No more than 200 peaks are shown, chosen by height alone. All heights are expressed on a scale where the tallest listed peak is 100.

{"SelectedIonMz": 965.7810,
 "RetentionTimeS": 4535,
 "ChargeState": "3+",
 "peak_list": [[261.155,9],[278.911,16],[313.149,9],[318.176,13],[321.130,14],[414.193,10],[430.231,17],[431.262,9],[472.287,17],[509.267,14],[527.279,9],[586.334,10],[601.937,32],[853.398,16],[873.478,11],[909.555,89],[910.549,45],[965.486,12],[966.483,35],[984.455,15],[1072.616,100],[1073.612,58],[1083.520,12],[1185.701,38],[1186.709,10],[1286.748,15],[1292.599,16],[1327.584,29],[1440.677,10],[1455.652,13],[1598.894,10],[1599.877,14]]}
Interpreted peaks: y2 at 261.155 | y3 at 318.176 | y4 at 431.262 | y12 at 1292.599 | y13 at 1455.652 | b8 at 853.398 | b9 at 984.455 | b10 at 1083.520 | b12 at 1327.584 | b13 at 1440.677
Candidate peptides:
  SDLHSALEMVDEIYDTNSTVEDIGNK	fairly high
Mods: none | Intensity explained: 20% | Backbone bonds with an ion: 9 of 25 | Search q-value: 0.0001 | From protein: Putative mitochondrial translation system component PET127 (PET127, P32606) | Residues: 54-79 | Taxon: Saccharomyces cerevisiae | Measured neutral mass: 2894.321 Da | Residues whose order the peaks leave open: S1-E8, D11-E12, D15-D22, N25-K26

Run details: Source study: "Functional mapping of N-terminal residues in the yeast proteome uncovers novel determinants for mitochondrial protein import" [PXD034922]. Sample species: Saccharomyces cerevisiae. Recorded for this sample: strain: BY4741; material: cells; genotype: NAT3-protein A tagged; treatment: bait Nat3p (NatB); extract: IgG affinity purification of translating ribosomes (sel-TRAP). Digest: trypsin. Peptides were fragmented with HCD and the spectra were recorded on Q Exactive.